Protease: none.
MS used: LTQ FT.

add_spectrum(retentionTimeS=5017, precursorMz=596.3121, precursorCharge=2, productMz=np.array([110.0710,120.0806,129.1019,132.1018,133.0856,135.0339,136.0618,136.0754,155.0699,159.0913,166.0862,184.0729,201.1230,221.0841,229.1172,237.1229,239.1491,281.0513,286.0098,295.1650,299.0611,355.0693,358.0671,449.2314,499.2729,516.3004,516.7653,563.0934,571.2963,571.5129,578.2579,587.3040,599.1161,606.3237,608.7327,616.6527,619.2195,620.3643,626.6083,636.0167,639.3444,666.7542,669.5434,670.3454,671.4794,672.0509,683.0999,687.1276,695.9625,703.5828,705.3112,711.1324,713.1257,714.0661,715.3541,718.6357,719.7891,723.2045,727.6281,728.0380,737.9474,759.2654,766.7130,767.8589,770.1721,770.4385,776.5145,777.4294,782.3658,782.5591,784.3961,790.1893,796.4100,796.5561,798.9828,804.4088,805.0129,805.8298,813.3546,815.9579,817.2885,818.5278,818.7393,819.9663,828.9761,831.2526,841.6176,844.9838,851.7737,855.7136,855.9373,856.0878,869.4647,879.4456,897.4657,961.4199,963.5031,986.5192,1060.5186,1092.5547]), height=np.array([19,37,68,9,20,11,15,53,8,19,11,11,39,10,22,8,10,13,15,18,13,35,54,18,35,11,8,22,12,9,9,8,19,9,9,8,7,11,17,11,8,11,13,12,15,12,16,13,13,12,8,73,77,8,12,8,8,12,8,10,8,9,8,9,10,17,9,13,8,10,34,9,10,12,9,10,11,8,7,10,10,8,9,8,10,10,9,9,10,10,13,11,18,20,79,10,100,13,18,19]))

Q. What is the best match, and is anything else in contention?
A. VEWRPQTYL
Reliability: near certain
Competing matches: none in contention

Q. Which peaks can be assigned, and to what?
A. y1 at 132.1018; y2 at 295.1650; y6 at 777.4294; y7 at 963.5031; y8 at 1092.5547; b2 at 229.1172; b4 at 571.2963; b6 at 796.4100; b7 at 897.4657; b7^2 at 449.2314; b8 at 1060.5186; b7-H2O at 879.4456; a2 at 201.1230; a7 at 869.4647; precursor-H2O^2 at 587.3040; immonium Y at 136.0754; immonium W at 159.0913

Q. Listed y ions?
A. y1, y2, y6, y7 and y8.

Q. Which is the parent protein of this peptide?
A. Protein GREB1 (GREB1, Q4ZG55), residues 1010 to 1018.

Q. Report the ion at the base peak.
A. m/z 963.5031 = y7; the last 7 residues (WRPQTYL), charge 1+.